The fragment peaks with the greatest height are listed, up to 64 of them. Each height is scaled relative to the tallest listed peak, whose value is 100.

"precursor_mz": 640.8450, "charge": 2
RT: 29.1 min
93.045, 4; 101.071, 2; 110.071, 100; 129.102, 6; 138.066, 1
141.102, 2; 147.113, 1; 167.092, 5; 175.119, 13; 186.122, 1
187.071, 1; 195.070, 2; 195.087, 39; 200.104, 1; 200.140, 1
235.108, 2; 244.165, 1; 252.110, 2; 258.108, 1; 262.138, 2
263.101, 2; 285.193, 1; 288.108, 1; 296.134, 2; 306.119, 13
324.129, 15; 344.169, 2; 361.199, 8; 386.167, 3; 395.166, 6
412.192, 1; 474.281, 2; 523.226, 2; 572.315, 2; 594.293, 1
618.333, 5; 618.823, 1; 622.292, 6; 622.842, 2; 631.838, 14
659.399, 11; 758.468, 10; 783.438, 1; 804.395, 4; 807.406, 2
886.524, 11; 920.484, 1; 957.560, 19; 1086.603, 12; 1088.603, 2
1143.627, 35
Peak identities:
imm(Q): 101.071
imm(H): 110.071
a2: 167.092
y1: 175.119
GE internal: 187.071
b2: 195.087
AQ internal: 200.104
GEA internal: 258.108
VK(cam) internal: 285.193
a3: 296.134
b3-H2O: 306.119
b3: 324.129
y2-NH3: 344.169
y2: 361.199
GEAQ internal: 386.167
b4: 395.166
y3: 474.281
b5: 523.226
y9++: 572.315
b6: 622.292
p-H2O++: 631.838
y4: 659.399
y5: 758.468
b7: 807.406
y6: 886.524
b8: 920.484
y7: 957.560
y8: 1086.603
y9: 1143.627
ID: HGEAQVK(cam)IWR
Estimated confidence: probable
Close rivals: none close
Calculated monoisotopic mass: 1279.6786 Da | Precursor error: -2.4 ppm | Intensity explained: 88% | Bond coverage: 9 of 9 | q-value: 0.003

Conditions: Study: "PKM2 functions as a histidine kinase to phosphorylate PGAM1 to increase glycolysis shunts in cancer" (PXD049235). Sample organism: Homo sapiens. Experimental condition: strain: A549; material: cells; extract: PGAM1 immunoprecipitate, in-gel digest. Cleaved with trypsin. How were the spectra acquired? On Q Exactive HF, using HCD.